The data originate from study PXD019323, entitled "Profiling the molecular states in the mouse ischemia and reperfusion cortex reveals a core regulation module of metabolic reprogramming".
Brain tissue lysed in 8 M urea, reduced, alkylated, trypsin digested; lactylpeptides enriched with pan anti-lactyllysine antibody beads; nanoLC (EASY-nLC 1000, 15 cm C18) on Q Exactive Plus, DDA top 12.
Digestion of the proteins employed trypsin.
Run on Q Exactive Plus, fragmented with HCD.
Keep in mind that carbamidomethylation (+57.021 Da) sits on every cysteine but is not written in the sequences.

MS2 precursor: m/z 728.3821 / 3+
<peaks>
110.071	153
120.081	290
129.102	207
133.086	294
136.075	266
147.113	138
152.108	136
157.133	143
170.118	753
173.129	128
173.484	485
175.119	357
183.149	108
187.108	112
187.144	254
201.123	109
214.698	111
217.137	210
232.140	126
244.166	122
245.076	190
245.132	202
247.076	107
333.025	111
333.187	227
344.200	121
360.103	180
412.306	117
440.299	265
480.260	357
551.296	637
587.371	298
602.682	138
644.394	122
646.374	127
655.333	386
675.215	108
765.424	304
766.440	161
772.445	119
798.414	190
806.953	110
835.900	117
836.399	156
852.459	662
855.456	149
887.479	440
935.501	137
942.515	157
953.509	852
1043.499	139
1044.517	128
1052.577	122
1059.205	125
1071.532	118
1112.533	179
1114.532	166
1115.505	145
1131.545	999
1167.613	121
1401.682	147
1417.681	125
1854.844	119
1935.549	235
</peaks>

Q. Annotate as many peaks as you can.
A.
120.08  imm F
173.13  int VT-CO
175.12  y1
201.12  int VT
232.14  y2
245.08  int DE
333.19  y3
360.10  int DED
412.31  a4
440.30  b4
480.26  y4
551.30  y5
587.37  b5
644.39  b6
765.42  y6
772.45  b7
852.46  y7
887.48  b8
935.50  y8-H2O
953.51  y8
1052.58  y9
1114.53  b10-NH3
1131.55  b10
1167.61  y10
1401.68  b13-NH3

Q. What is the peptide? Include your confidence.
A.
1) RIGIFGQDEDVTSK[hydroxyisobutyryl]AFTGR (0.90)

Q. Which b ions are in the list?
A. b4, b5, b6, b7, b8 and b10.

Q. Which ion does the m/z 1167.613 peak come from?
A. The peak at m/z 1167.613 comes from y10, that is, the last 10 residues (DVTSKAFTGR), charge 1+.